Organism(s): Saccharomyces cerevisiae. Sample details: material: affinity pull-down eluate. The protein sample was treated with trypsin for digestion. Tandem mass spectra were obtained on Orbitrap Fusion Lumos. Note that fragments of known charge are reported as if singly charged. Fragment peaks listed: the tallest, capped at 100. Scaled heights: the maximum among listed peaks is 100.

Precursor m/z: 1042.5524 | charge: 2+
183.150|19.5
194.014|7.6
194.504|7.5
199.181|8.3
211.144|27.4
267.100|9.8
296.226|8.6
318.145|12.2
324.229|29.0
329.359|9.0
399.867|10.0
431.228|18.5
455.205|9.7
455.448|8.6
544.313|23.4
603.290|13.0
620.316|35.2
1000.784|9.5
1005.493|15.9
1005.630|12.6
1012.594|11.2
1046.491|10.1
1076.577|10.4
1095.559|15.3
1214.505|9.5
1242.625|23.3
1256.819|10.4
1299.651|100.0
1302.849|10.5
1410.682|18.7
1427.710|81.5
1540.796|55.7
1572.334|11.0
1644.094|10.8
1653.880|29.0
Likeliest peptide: GYPILIQGFNTFLPQGYR
Confidence in the match: 90%
Formula: C100H146N24O25 | Mass error: +0.6 ppm | Cleavages seen: 8 of 17 | Protein match: Transcriptional regulatory protein SIN3 (SIN3, P22579) | Organism: Saccharomyces cerevisiae | Stretches of unproven order: G1-P3, N10-L13, P14-R18
What each peak is: internal PI-28 (183.15); internal PI (211.14); b3 (318.15); internal PIL (324.23); b4 (431.23); b5 (544.31); y5-17 (603.29); y5 (620.32); y9 (1095.56); y10 (1242.63); y11 (1299.65); y12-17 (1410.68); y12 (1427.71); y13 (1540.80); y14 (1653.88)